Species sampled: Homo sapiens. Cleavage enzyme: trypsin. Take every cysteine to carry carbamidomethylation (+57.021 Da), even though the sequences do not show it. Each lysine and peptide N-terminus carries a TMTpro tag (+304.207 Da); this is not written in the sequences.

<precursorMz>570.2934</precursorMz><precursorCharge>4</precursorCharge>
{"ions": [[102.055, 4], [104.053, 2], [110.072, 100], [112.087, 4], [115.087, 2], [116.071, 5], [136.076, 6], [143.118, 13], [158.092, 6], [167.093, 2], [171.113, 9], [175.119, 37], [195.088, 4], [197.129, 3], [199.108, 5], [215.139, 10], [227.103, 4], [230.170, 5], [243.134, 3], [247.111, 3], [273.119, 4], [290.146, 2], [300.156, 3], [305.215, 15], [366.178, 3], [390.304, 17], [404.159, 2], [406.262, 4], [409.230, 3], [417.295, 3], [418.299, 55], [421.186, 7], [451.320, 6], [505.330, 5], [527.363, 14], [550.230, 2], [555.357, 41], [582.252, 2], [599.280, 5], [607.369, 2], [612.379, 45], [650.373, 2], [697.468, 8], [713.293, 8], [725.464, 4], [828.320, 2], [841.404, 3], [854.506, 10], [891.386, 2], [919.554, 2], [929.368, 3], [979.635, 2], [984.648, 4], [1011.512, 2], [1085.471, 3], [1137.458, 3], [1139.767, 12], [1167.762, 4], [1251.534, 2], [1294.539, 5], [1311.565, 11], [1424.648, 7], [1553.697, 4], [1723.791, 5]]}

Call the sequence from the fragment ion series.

Charge 4+ and m/z 570.2934 put the neutral mass of the precursor at 2277.144 Da.

y series, reading in from the C-terminus, initial value water plus a proton (19.018):
y1 175.119: +156.101 = R
y2 290.146: +115.027 = D
y3 421.186: +131.040 = M
y4 550.230: +129.044 = E
y5 713.293: +163.063 = Y
y6 828.320: +115.027 = D
y7 929.368: +101.048 = T
y8 1085.471: +156.103 = R
y10 1311.565: +226.094 = a mass that would fit E + P
y11 1424.648: +113.083 = L/I
y12 1553.697: +129.049 = E
y14 1723.791: +170.094 = a mass that would fit A + V, or G + L/I
Last y ion to whole peptide (MH+): 554.36 = a mass that would fit H + L/I, after taking off the terminal +304.21

From the N-terminus, the b series, with one proton (1.007) as its origin:
b1 418.299: +417.292 = L/I with the terminal +304.21
b2 555.357: +137.058 = H
b3 612.379: +57.022 = G
b4 725.464: +113.085 = L/I
b5 854.506: +129.042 = E

These steps get as far as LHGLEL[226.094 Da]RTDYEMDR, leaving the gaps open. Any L could be I.

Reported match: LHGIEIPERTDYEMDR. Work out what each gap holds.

Gap 226.094 -> PE (226.095)
Calculated mass 2277.138 Da; observed 2277.144 Da.

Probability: 99%
Peak annotations:
E immonium 102.055
M immonium 104.053
H immonium 110.072
R-NH3 immonium 112.087
Y immonium 136.076
int(GI-CO) 143.118
y1-NH3+ 158.092
int(HG-CO) 167.093
int(GI) 171.113
y1+ 175.119
int(HG) 195.088
int(PE-CO) 199.108
int(IE-CO) 215.139
int(PE) 227.103
int(IE) 243.134
y2-NH3+ 273.119
y2+ 290.146
int(GIE) 300.156
intact tag 305.215
a1+ 390.304
y3-NH3+ 404.159
b1+ 418.299
y3+ 421.186
a2+ 527.363
y4+ 550.230
b2+ 555.357
int(PERTD) 599.280
b3+ 612.379
a4+ 697.468
y5+ 713.293
b4+ 725.464
y6+ 828.320
b5+ 854.506
y7+ 929.368
y8+ 1085.471
y10-NH3+ 1294.539
y10+ 1311.565
y11+ 1424.648
y12+ 1553.697
y14+ 1723.791